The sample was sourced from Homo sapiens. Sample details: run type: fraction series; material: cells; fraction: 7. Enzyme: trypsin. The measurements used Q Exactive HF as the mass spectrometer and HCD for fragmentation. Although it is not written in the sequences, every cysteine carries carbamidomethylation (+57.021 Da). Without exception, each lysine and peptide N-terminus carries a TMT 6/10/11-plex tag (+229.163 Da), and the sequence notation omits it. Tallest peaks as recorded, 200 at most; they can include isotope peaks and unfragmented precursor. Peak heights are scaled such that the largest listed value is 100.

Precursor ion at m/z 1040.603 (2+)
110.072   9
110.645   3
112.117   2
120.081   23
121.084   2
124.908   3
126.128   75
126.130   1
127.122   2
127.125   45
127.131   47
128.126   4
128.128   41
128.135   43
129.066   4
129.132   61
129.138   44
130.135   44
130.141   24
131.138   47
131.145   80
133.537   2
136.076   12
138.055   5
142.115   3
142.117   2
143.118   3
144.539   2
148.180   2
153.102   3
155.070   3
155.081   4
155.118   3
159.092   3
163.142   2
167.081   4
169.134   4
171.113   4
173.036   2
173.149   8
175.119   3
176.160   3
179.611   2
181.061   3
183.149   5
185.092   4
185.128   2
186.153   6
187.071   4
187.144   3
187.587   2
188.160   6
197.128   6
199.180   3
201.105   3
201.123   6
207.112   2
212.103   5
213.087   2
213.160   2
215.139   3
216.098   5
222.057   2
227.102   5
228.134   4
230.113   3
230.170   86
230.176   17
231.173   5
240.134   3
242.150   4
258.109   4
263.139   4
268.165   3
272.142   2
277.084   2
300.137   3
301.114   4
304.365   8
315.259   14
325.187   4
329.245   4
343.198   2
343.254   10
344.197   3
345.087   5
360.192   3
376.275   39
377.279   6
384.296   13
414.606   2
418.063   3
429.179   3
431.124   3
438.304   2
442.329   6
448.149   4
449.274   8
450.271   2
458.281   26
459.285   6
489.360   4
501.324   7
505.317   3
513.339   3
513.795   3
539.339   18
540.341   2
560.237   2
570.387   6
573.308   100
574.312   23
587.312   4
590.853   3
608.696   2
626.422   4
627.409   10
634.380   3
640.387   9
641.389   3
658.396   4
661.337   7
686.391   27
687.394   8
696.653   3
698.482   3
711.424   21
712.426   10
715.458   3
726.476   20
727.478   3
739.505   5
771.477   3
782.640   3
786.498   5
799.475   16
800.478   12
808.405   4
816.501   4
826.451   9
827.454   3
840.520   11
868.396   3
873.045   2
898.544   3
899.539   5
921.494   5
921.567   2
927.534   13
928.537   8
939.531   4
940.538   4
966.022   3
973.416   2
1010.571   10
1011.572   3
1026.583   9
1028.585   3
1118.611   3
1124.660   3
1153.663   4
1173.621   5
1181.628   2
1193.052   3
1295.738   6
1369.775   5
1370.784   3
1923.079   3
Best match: IDDILQTLLDATYK
Chance of being right: 99%
Competing matches: none found
Molecular formula: C89[13C]8H160N18[15N]2O29
Source protein: Lanosterol 14-alpha demethylase (CYP51A1, Q16850)
Residues: 284-297
Organism: Homo sapiens
Peaks accounted for: 126.13: tag reporter, 126.13: tag reporter, 127.12: tag reporter, 127.13: tag reporter, 127.13: tag reporter, 128.13: tag reporter, 128.13: tag reporter, 128.14: tag reporter, 129.13: tag reporter, 129.14: tag reporter, 130.14: tag reporter, 130.14: tag reporter, 131.14: tag reporter, 131.15: tag reporter, 136.08: imm(Y), 187.07: internal-DA, 187.14: internal-TL-CO, 197.13: internal-TL-H2O, 212.10: internal-QT-H2O, 215.14: internal-TL, 230.11: internal-QT, 230.17: whole tag, 231.17: whole tag M+1, 242.15: internal-LQ, 315.26: a1, 325.19: internal-LQT-H2O, 343.20: internal-LQT, 343.25: b1, 376.28: y1, 377.28: y1 M+1, 458.28: b2, 459.29: b2 M+1, 539.34: y2, 540.34: y2 M+1, 573.31: b3, 574.31: b3 M+1, 640.39: y3, 641.39: y3 M+1, 658.40: a4, 686.39: b4, 687.39: b4 M+1, 711.42: y4, 712.43: y4 M+1, 771.48: a5, 799.48: b5, 800.48: b5 M+1, 826.45: y5, 827.45: y5 M+1, 899.54: a6, 927.53: b6, 928.54: b6 M+1, 939.53: y6, 940.54: y6 M+1, 1010.57: b7-H2O, 1011.57: b7-H2O M+1, 1028.59: b7, 1153.66: y8, 1369.78: b10, 1370.78: b10 M+1